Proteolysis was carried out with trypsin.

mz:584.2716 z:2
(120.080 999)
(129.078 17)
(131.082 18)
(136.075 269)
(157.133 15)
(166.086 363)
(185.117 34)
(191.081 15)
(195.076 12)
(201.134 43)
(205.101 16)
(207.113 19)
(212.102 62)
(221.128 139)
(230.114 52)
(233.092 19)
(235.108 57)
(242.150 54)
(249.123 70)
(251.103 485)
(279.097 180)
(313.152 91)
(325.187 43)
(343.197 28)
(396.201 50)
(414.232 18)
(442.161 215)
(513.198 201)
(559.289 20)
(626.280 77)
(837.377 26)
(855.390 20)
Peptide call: DYYALQTFF (confident)
Modified residues: none | Formula: C58H74N10O16 | Calculated mass: 1166.5284 Da | Precursor mass error: +0.2 ppm | Explained intensity: 93% | Cleavages seen: 6 of 8 | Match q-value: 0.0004
Explained peaks:
120.080  imm F
251.103  a2
166.086  y1
136.075  imm Y
442.161  b3
513.198  b4
279.097  b2
221.128  internal TF-CO
313.152  y2
626.280  b5
249.123  internal TF
212.102  internal QT-H2O
235.108  internal YA
242.150  internal LQ
230.114  internal QT
325.187  internal LQT-H2O
343.197  internal LQT
837.377  b7-H2O
855.390  b7
207.113  internal YA-CO
414.232  internal ALQT